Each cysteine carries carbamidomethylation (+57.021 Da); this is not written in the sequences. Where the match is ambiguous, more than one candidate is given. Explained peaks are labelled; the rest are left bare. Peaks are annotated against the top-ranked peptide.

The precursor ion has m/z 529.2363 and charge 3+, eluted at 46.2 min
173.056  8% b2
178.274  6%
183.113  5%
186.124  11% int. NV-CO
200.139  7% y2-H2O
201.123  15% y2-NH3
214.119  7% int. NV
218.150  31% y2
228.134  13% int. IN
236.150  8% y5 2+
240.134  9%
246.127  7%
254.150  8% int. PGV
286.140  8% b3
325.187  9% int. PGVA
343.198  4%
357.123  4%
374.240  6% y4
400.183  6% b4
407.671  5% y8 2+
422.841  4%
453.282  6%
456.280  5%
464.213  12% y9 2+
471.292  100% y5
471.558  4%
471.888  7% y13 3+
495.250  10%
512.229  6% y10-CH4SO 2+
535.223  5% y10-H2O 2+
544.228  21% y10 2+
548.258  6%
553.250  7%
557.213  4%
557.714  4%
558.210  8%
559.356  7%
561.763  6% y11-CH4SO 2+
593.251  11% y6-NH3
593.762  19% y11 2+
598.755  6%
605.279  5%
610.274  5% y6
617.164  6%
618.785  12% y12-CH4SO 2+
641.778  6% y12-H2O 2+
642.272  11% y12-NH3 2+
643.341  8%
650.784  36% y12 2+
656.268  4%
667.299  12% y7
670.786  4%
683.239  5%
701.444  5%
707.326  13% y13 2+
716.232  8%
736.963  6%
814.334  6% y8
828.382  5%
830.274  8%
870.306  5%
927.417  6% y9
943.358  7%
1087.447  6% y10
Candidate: GDINVCLM[Oxidation]GDPGVAK, carrying an aluminium ion in place of three protons (+23.958 Da) at an undetermined site
Estimated probability: 90%
Protein match: DNA replication licensing factor MCM7 (MCM7, P38132); Precursor neutral mass: 1584.687 Da

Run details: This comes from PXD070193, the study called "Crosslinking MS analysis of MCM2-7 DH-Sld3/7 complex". In terms of species, the sample is from Saccharomyces cerevisiae. Crosslinking mass spectrometry was used to check the 3D organisation of the phosphorylated MCM2-7 double hexamer bound to Sld3-Sld7, especially the flexible Sld3/7 regions, in support of cryo-EM models. A single BS3-crosslinked preparation was digested and fractionated by size exclusion chromatography, and each fraction was analysed by LC-MS/MS, with some fractions injected twice. The sample: run type: fraction series; material: purified MCM2-7 double hexamer-Sld3/Sld7 protein complex; treatment: BS3 crosslinking; dose: 5 mM BS3; extract: tryptic peptides, size exclusion enriched crosslinked peptides; fraction: SEC fraction 10. Protease used: trypsin. Note that the instrument was Orbitrap Fusion Lumos.